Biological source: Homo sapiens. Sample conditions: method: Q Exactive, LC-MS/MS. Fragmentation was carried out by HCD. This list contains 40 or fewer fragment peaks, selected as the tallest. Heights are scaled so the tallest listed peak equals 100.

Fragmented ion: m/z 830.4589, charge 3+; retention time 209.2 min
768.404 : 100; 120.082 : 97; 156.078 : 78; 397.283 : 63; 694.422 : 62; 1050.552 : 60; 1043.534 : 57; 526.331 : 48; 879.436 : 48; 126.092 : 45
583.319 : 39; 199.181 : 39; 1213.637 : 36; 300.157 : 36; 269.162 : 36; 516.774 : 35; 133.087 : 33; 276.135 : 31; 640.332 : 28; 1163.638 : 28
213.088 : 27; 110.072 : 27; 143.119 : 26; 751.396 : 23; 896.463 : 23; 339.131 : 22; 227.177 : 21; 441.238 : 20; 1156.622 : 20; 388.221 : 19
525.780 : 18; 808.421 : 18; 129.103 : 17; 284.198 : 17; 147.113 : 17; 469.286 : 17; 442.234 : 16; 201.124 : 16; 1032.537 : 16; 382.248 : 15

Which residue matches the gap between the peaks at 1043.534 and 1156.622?
The spacing comes out at 113.088. That corresponds to leucine or isoleucine (L/I), residue mass 113.084.

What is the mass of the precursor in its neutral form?
By the relation M = (m/z − 1.00728) × 3, M is 2488.355 Da.

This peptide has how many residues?
Length: 23 residues.

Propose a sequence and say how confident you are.
  (ac)-LIKEPAPDSGLLGLFQGQNSLLH, probability 0.98

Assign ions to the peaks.
156.078 y(1), 269.162 y(2), 382.248 y(3), 583.319 y(5), 768.404 y(7), 896.463 y(8), 1043.534 y(9), 1156.622 y(10), 1213.637 y(11), 397.283 b(3), 526.331 b(4), 694.422 b(6), 1050.552 b(10), 525.780 b(10)++, 1163.638 b(11), 879.436 y(8)-NH3, 1032.537 b(10)-H2O, 516.774 b(10)-H2O++, 199.181 internal LL-CO, 201.124 internal SL, 213.088 internal PD, 227.177 internal LL, 276.135 internal FQ, 284.198 internal GLL, 110.072 Imm-H, 120.082 Imm-F